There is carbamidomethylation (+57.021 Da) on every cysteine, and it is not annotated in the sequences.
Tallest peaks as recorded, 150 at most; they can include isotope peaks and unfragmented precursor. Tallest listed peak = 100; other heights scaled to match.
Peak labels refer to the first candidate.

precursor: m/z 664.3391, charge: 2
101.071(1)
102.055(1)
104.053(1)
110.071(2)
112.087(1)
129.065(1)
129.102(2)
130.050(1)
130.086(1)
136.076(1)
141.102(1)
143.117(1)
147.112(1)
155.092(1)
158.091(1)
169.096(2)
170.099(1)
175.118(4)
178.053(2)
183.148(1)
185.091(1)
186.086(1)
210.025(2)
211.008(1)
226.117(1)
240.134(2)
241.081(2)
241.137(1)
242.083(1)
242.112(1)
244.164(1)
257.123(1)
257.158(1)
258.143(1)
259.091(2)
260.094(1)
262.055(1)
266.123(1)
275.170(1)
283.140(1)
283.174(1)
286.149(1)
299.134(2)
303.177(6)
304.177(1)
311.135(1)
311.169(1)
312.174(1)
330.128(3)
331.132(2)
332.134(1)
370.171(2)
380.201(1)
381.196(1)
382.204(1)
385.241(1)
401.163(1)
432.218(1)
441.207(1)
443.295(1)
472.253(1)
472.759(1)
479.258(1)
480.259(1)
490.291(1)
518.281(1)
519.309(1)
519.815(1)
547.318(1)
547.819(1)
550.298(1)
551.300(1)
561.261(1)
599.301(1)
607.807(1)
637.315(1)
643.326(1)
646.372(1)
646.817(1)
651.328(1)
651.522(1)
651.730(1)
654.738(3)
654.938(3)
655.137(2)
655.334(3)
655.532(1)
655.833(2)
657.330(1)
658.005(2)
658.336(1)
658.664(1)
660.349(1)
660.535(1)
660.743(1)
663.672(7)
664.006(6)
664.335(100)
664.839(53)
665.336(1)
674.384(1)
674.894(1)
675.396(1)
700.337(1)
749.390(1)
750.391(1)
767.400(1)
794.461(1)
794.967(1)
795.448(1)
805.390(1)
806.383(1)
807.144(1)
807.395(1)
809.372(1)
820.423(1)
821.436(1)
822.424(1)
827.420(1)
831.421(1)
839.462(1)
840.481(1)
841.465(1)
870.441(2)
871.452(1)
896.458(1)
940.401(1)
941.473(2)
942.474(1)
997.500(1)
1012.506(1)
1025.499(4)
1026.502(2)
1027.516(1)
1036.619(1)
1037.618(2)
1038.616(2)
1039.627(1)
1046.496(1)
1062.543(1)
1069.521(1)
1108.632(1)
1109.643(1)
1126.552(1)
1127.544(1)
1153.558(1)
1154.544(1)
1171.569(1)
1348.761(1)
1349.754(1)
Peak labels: Q immonium at 101.071 | E immonium at 102.055 | R-NH3 immonium at 112.087 | y1-NH3 at 158.091 | y1 at 175.118 | b2 at 185.091 | AGG internal at 186.086 | b3 at 242.112 | AGGA internal at 257.123 | y2-NH3 at 286.149 | b4 at 299.134 | y2 at 303.177 | y2 isotope at 304.177 | b5 at 370.171 | y3 at 432.218 | b6 at 441.207 | y4 at 561.261 | y12-NH3^2 at 599.301 | y12^2 at 607.807 | precursor-H2O^2 at 655.334 | precursor-H2O^2 isotope at 655.833 | precursor^2 at 664.335 | precursor^2 isotope at 664.839 | precursor^2 2nd isotope at 665.336 | y5-NH3 at 700.337 | y7-NH3 at 870.441 | y7-NH3 isotope at 871.452 | b10 at 896.458 | y8-NH3 at 941.473 | y8-NH3 isotope at 942.474 | a11 at 997.500 | y9-NH3 at 1012.506 | b11 at 1025.499 | b11 isotope at 1026.502 | b11 2nd isotope at 1027.516 | y11-NH3 at 1126.552 | y11-NH3 isotope at 1127.544 | b12 at 1153.558 | b12 isotope at 1154.544
Top hit: [+42.0106]-AAGGAAGLREEQR, very strong
Source protein: RNA polymerase II elongation factor ELL2 (Ell2, Q3UKU1)
Measured neutral mass: 1326.664 Da
Residues whose order the peaks leave open: G7-R9

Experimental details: The sample analysed here came from Mus musculus. The sample: strain: E14TG2a embryonic stem cells; material: nuclear extract; genotype: 3xHA-E2F6 expressing; treatment: anti-HA immunoprecipitation. Instrument = Q Exactive Plus.